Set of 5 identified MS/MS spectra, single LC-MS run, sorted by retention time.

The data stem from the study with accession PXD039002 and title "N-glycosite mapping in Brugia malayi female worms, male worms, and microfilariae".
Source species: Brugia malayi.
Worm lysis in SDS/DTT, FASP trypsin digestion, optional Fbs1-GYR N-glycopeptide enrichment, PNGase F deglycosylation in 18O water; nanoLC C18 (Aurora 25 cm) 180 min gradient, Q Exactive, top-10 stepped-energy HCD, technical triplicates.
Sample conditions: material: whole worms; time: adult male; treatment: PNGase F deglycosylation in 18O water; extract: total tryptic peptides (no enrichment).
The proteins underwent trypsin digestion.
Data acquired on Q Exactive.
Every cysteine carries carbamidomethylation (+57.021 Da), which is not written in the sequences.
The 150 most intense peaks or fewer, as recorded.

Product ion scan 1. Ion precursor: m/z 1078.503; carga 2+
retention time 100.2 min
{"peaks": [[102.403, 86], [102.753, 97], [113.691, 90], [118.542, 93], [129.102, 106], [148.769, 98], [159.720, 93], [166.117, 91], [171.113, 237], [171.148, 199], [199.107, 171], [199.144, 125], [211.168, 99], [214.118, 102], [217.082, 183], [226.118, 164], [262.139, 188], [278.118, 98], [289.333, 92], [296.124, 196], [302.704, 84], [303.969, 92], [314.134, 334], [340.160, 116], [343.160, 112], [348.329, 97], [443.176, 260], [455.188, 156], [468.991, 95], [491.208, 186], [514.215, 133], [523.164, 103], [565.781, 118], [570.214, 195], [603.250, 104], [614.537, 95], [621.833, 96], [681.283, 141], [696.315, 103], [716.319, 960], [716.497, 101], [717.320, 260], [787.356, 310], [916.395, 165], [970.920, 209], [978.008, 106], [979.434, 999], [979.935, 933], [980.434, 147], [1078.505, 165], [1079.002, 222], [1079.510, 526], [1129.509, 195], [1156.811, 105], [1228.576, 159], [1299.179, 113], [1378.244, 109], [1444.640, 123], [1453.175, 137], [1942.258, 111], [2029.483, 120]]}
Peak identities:
979.434 → y(18)++
716.319 → y(6)+
979.935 → y(18)++ isotope
1079.510 → parent++ 2nd isotope
314.134 → PTD internal
787.356 → y(7)+
443.176 → PTDE internal
717.320 → y(6)+ isotope
171.113 → PT-CO internal
1079.002 → parent++ isotope
970.920 → y(18)-NH3++
171.148 → a(2)+
296.124 → PTD-H2O internal
1129.509 → y(10)+
570.214 → PQNDD internal
262.139 → y(2)+
491.208 → y(4)+
217.082 → TD internal
199.107 → PT internal
1078.505 → parent++
916.395 → y(8)+
226.118 → PQ internal
1228.576 → y(11)+
455.188 → PQND internal
980.434 → y(18)++ 2nd isotope
514.215 → PTDEA internal
199.144 → b(2)+
1444.640 → y(13)+
340.160 → PQN internal
343.160 → NVE internal
129.102 → y(1)-H2O+
214.118 → VN internal
Putative peptide: VVPTDEATDVNVEAPQNDDK
Estimated confidence: strong
Could also be: nothing close
Chemical formula: C89H142N24O38 | Calculated monoisotopic mass: 2154.9917 Da | From protein: Bm5950, isoform a (Bm5950, A0A0J9XPZ5) | Neutral mass: 2154.991 Da

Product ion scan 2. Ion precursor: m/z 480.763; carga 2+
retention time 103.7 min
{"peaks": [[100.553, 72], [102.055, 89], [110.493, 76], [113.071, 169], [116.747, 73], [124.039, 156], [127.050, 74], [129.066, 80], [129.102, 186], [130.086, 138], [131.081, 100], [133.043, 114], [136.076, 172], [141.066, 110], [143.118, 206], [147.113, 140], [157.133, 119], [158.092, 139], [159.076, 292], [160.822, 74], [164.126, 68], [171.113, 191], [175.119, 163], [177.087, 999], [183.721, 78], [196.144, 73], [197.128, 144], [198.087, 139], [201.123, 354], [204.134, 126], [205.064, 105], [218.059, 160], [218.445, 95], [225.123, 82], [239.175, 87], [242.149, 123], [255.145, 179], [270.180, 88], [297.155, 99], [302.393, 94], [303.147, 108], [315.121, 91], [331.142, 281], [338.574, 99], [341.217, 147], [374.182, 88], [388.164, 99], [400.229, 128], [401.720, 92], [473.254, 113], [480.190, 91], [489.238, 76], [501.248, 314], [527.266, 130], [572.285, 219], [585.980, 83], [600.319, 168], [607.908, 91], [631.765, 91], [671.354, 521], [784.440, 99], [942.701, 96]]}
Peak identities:
177.087 → y(2)+
671.354 → b(7)+
501.248 → b(5)+
159.076 → y(2)-H2O+
331.142 → b(3)+
143.118 → a(2)+
171.113 → b(2)+
600.319 → b(6)+
341.217 → GIVA internal
133.043 → imm(C(cam))
473.254 → a(5)+
303.147 → a(3)+
784.440 → b(8)+
388.164 → b(4)+
270.180 → GIV internal
Putative peptide: VACGIVAISA
Estimated confidence: very strong
Could also be: nothing close
Chemical formula: C41H73N11O13S | Calculated monoisotopic mass: 959.5110 Da | Neutral mass: 959.511 Da

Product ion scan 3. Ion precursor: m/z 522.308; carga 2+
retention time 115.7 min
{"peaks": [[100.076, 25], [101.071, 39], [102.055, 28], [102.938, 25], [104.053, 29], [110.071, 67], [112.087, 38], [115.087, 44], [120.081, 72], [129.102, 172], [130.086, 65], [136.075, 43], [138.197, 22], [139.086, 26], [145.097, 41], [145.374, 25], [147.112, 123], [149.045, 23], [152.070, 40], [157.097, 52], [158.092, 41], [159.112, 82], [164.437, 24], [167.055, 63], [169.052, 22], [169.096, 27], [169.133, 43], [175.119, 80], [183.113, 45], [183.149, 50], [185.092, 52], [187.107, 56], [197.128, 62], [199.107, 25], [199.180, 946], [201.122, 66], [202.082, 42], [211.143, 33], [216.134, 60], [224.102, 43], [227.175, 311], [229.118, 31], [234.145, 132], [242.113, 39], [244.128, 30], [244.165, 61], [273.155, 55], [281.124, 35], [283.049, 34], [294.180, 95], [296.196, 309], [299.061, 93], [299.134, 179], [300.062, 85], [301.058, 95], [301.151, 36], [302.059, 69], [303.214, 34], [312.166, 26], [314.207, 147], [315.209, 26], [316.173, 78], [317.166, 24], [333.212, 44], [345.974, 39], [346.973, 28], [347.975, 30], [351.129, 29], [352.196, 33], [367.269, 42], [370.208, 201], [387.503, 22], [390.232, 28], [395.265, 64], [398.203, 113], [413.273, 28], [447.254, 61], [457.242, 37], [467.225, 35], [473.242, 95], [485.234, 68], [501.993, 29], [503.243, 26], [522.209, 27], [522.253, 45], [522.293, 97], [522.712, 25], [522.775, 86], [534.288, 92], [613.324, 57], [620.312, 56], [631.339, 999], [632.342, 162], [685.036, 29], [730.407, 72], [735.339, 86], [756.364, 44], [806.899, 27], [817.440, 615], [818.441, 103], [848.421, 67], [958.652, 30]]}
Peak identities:
631.339 → y(7)+
199.180 → a(2)+
817.440 → y(9)+
227.175 → b(2)+
296.196 → b(3)-H2O+
299.134 → PSGG internal
129.102 → y(1)-H2O+
632.342 → y(7)+ isotope
314.207 → b(3)+
234.145 → y(2)+
147.112 → y(1)+
398.203 → PSGGV internal
818.441 → y(9)+ isotope
534.288 → y(6)+
159.112 → SV-CO internal
316.173 → y(7)++
730.407 → y(8)+
485.234 → PSGGVS internal
201.122 → IS internal
130.086 → y(1)-NH3+
395.265 → b(4)-H2O+
197.128 → VP internal
447.254 → y(5)+
216.134 → y(2)-H2O+
613.324 → y(7)-H2O+
187.107 → SV internal
185.092 → PS internal
157.097 → GV internal
183.113 → IS-H2O internal
333.212 → y(3)+
169.133 → VP-CO internal
224.102 → PSG-H2O internal
202.082 → SGG internal
242.113 → PSG internal
301.151 → SGGV internal
244.128 → GVS internal
413.273 → b(4)+
390.232 → y(4)+
169.096 → SV-H2O internal
315.209 → b(3)+ isotope
Putative peptide: LISVPSGGVSK
Estimated confidence: very strong
Could also be: nothing close
Chemical formula: C46H82N12O15 | Calculated monoisotopic mass: 1042.6023 Da | Neutral mass: 1042.601 Da

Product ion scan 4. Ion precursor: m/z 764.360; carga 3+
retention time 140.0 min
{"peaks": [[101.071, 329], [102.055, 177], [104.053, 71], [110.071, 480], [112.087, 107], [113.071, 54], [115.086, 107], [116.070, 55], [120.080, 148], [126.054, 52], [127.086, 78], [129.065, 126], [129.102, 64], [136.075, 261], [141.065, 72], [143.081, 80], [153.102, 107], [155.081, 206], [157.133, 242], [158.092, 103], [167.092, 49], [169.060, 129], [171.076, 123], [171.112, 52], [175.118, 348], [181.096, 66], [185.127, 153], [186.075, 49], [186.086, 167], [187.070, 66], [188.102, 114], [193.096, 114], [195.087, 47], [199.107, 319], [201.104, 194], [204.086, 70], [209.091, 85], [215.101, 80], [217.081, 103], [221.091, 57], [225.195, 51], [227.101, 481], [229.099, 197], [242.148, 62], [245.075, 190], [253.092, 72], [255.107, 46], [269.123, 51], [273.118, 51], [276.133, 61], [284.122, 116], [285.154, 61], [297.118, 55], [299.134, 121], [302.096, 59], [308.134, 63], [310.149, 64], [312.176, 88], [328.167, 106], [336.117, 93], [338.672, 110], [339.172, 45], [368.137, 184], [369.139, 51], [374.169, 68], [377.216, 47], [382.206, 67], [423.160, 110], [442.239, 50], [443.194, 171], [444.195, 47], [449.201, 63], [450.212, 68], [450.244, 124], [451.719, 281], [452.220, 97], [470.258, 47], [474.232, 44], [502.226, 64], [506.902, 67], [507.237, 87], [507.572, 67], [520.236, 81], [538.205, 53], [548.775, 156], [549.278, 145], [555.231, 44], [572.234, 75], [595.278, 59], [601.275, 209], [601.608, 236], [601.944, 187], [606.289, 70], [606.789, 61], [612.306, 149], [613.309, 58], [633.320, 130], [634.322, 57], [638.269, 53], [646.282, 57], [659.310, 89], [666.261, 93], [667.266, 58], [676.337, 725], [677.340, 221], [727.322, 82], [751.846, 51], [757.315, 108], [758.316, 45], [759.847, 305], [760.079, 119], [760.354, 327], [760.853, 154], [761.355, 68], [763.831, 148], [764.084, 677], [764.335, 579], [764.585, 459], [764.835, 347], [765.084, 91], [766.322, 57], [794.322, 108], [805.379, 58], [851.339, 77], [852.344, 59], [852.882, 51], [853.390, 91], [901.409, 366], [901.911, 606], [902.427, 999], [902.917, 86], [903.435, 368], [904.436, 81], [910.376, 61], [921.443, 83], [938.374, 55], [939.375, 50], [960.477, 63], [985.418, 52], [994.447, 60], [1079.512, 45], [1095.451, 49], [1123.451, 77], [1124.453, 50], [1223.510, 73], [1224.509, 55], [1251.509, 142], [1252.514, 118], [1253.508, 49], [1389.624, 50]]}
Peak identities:
902.427 → y(7)+
676.337 → y(5)+
903.435 → y(7)+ isotope
175.118 → y(1)+
101.071 → imm(Q)
451.719 → y(7)++
136.075 → imm(Y)
157.133 → a(2)+
677.340 → y(5)+ isotope
102.055 → imm(E)
443.194 → PMVD internal
185.127 → b(2)+
120.080 → imm(F)
633.320 → b(6)+
450.244 → y(3)+
338.672 → y(5)++
112.087 → imm(R-NH3)
328.167 → PMV internal
158.092 → y(1)-NH3+
452.220 → y(7)++ isotope
336.117 → GYD internal
659.310 → y(5)-NH3+
507.237 → y(8)-NH3++
520.236 → b(5)+
904.436 → y(7)+ 2nd isotope
572.234 → PMVDE internal
104.053 → imm(M)
374.169 → PEF internal
502.226 → b(5)-H2O+
449.201 → LGYD internal
960.477 → b(9)+
242.148 → b(3)+
302.096 → DEG internal
805.379 → y(6)+
634.322 → b(6)+ isotope
1389.624 → b(13)+
444.195 → PMVD internal isotope
339.172 → y(5)++ isotope
Putative peptide: ALGYDLPMVDEGQPEPEFQR
Estimated confidence: very strong
Could also be: nothing close
Chemical formula: C101H151N25O34S | Calculated monoisotopic mass: 2290.0576 Da | From protein: BMA-SPC-1 (Bma-spc-1, A0A0H5S2L4) | Neutral mass: 2290.058 Da

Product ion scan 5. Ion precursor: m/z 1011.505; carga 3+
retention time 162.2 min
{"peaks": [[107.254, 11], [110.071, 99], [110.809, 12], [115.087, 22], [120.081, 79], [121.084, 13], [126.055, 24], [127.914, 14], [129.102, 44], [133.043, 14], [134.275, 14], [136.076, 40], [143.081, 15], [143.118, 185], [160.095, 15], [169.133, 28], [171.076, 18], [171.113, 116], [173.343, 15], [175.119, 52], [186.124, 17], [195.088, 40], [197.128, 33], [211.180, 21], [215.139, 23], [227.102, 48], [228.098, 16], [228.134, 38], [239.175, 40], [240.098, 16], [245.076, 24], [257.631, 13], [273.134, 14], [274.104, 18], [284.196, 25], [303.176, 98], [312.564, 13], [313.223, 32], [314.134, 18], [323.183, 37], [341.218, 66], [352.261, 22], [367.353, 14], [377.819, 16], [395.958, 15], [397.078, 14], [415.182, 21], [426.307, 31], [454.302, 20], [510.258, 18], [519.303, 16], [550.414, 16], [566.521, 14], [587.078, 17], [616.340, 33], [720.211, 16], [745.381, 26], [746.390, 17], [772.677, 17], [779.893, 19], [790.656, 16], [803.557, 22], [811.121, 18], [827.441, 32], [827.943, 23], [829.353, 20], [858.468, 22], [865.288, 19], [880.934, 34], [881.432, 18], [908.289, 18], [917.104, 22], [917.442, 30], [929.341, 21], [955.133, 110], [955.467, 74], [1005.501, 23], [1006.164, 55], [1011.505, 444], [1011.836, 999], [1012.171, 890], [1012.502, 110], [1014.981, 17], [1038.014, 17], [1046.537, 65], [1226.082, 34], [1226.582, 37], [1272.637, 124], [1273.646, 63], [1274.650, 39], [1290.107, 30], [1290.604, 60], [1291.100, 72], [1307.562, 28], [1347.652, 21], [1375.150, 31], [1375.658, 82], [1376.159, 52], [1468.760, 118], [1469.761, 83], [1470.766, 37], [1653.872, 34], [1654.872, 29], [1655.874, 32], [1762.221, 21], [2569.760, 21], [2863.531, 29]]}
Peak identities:
1011.836 → parent+++ isotope
1012.171 → parent+++ 2nd isotope
1011.505 → parent+++
143.118 → a(2)+
1272.637 → y(11)+
1468.760 → y(13)+
171.113 → b(2)+
1012.502 → parent+++ 3rd isotope
110.071 → imm(H)
303.176 → y(2)+
1469.761 → y(13)+ isotope
1375.658 → y(24)++ isotope
1291.100 → y(22)++ 2nd isotope
341.218 → b(4)+
1046.537 → y(9)+
1273.646 → y(11)+ isotope
1290.604 → y(22)++ isotope
1376.159 → y(24)++ 2nd isotope
175.119 → y(1)+
227.102 → PE internal
195.088 → HG internal
1274.650 → y(11)+ 2nd isotope
323.183 → HGK internal
1470.766 → y(13)+ 2nd isotope
880.934 → b(16)++
1653.872 → y(15)+
197.128 → PV internal
616.340 → y(5)+
313.223 → a(4)+
827.441 → y(15)++
1655.874 → y(15)+ 2nd isotope
426.307 → a(5)+
1375.150 → y(24)++
1290.107 → y(22)++
917.442 → y(24)+++ isotope
1654.872 → y(15)+ isotope
169.133 → PV-CO internal
745.381 → y(6)+
284.196 → b(3)+
245.076 → ED internal
1005.501 → parent-H2O+++
827.943 → y(15)++ isotope
215.139 → TI internal
858.468 → y(7)+
917.104 → y(24)+++
415.182 → GIED internal
454.302 → b(5)+
881.432 → b(16)++ isotope
314.134 → PES internal
510.258 → PVPES internal
746.390 → y(6)+ isotope
186.124 → GK internal
Putative peptide: GIIGIEDEDNWHGKPVPESTIEAIEQR
Estimated confidence: very strong
Could also be: nothing close
Chemical formula: C132H206N36O46 | Calculated monoisotopic mass: 3031.4887 Da | From protein: Transketolase (bma-tkt-1, A0A0K0IYT1) | Neutral mass: 3031.493 Da